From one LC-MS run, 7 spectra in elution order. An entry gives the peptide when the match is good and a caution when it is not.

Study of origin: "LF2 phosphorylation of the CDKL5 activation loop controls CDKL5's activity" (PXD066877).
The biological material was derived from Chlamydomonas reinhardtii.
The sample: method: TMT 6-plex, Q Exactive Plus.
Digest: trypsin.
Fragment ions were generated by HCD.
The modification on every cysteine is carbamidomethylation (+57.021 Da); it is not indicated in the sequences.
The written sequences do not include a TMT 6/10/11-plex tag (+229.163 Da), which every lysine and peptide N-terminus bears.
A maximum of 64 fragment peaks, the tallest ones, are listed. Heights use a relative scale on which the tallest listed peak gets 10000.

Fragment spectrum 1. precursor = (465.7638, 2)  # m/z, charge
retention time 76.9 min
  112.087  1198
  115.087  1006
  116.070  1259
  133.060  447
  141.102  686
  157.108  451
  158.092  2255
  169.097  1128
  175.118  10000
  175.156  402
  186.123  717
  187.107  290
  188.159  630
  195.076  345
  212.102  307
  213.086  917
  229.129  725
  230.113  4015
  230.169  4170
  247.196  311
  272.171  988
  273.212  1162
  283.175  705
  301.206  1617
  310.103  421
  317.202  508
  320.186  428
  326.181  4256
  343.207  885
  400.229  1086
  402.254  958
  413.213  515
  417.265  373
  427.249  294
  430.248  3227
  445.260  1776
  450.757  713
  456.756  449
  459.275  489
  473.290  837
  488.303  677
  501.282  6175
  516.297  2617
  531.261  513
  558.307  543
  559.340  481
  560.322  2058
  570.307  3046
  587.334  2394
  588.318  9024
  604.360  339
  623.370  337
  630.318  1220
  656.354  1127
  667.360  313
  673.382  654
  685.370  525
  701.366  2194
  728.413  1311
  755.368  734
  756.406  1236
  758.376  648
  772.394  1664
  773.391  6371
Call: AEASPAR (favoured, 75%)
Interpreted peaks: {"immonium R-17": 112.087, "internal PA-28": 141.102, "y1-18": 157.108, "y1-17": 158.092, "internal PA": 169.097, "y1": 175.118, "y2-17": 229.129, "intact tag": 230.169, "a1": 273.212, "b1": 301.206, "y3-17": 326.181, "y3": 343.207, "a2": 402.254, "y4-17": 413.213, "b2": 430.248, "precursor-18(2+)": 456.756, "a3": 473.290, "b3": 501.282, "a4": 560.322, "b4-18": 570.307, "b4": 588.318, "y6": 630.318, "b5-18": 667.360, "b5": 685.370, "a6": 728.413, "b6": 756.406}

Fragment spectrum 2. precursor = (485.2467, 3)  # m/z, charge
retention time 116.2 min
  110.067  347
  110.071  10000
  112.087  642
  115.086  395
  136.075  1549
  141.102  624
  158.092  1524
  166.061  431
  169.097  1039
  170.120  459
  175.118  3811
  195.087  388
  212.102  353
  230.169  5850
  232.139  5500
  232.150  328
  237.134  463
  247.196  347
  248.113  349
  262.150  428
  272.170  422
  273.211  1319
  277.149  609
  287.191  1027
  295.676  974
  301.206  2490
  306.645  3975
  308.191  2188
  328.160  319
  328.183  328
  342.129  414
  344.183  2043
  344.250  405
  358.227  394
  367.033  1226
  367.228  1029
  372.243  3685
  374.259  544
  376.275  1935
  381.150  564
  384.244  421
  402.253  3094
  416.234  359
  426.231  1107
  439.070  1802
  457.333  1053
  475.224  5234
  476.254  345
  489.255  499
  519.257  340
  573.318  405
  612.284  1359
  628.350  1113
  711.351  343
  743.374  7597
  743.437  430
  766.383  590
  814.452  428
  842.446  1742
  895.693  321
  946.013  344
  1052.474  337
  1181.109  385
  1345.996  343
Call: ATPEDVHGADGR (probable, 95%)
Interpreted peaks: {"immonium H": 110.071, "immonium R-17": 112.087, "y1-17": 158.092, "y1": 175.118, "internal HG": 195.087, "intact tag": 230.169, "y2": 232.139, "internal VH": 237.134, "a1": 273.211, "b1": 301.206, "y6(2+)": 306.645, "internal PED": 342.129, "a2": 374.259, "internal HGAD": 381.150, "b2-18": 384.244, "b2": 402.253, "y5": 475.224, "y6": 612.284, "b4": 628.350, "y7": 711.351, "b5": 743.374, "a6": 814.452, "b6": 842.446, "y10": 1052.474}

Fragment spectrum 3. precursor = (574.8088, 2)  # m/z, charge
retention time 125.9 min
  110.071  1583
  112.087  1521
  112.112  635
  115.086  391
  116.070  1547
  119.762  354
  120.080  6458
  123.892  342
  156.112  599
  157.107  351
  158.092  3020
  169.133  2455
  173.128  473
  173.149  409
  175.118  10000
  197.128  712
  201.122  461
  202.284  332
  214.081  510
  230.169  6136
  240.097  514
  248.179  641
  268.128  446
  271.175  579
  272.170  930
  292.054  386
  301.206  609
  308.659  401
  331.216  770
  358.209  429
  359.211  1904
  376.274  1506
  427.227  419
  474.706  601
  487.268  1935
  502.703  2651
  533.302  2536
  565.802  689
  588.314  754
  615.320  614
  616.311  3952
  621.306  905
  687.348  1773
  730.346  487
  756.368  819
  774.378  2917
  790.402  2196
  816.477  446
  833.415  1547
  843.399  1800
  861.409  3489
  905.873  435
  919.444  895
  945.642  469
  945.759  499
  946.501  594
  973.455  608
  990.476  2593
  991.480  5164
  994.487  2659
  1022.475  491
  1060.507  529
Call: EQEASSLR (probable, 95%)
Interpreted peaks: {"immonium R-17": 112.087, "y1-18": 157.107, "y1-17": 158.092, "internal SL-28": 173.128, "y1": 175.118, "internal SL": 201.122, "intact tag": 230.169, "y2-17": 271.175, "a1": 331.216, "y3-17": 358.209, "b1": 359.211, "b2": 487.268, "y5": 533.302, "precursor-18(2+)": 565.802, "a3": 588.314, "b3": 616.311, "b4": 687.348, "b5-18": 756.368, "b5": 774.378, "y7": 790.402, "a6": 833.415, "b6-18": 843.399, "b6": 861.409}

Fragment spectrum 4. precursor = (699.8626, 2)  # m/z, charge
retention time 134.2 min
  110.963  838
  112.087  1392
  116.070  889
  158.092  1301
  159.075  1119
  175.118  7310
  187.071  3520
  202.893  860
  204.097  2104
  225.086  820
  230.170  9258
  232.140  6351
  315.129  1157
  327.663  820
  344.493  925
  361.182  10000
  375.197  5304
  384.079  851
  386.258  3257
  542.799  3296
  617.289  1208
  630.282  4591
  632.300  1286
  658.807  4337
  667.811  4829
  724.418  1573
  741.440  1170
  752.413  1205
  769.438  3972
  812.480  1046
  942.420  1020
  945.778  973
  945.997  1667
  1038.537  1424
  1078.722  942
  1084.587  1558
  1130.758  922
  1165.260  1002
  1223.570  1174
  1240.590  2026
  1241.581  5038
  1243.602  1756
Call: unassigned

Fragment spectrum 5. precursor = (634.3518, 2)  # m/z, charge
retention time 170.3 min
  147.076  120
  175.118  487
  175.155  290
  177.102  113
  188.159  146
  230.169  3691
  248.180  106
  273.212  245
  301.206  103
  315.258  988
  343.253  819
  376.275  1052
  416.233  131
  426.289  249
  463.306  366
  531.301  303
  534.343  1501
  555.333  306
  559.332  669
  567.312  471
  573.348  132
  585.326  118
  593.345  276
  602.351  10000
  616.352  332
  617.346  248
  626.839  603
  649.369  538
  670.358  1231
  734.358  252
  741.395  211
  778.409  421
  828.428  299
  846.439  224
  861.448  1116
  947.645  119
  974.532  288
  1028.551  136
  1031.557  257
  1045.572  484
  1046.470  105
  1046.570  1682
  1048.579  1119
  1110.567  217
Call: LM[Oxidation]EDASK (probable, 95%)
Interpreted peaks: {"intact tag": 230.169, "a1": 315.258, "b1": 343.253, "y1": 376.275, "b2-64": 426.289, "y2": 463.306, "y3": 534.343, "b3-64": 555.333, "precursor-64(2+)": 602.351, "y4": 649.369, "b4-64": 670.358, "b4": 734.358, "b5-64": 741.395, "y5": 778.409, "b6-64": 828.428, "y6-64": 861.448}

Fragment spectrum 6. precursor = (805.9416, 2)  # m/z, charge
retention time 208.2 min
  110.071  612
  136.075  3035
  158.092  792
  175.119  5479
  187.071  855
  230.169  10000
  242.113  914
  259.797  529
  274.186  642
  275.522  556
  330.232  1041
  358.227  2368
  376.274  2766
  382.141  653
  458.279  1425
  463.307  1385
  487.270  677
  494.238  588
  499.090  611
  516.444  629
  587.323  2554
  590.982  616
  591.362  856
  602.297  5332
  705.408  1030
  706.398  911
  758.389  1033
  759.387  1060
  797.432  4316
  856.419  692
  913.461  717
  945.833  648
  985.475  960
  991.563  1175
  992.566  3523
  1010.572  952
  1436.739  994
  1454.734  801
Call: unidentified

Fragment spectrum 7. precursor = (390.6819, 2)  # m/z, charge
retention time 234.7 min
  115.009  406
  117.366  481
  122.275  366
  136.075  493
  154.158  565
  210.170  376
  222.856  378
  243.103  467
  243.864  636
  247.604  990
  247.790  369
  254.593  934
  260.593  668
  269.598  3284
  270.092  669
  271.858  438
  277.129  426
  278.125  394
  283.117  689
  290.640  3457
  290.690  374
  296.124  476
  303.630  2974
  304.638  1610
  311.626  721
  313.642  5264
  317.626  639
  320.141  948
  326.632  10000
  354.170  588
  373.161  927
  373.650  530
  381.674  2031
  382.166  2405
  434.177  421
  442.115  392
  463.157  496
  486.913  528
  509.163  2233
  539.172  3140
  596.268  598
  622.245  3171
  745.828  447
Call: not identified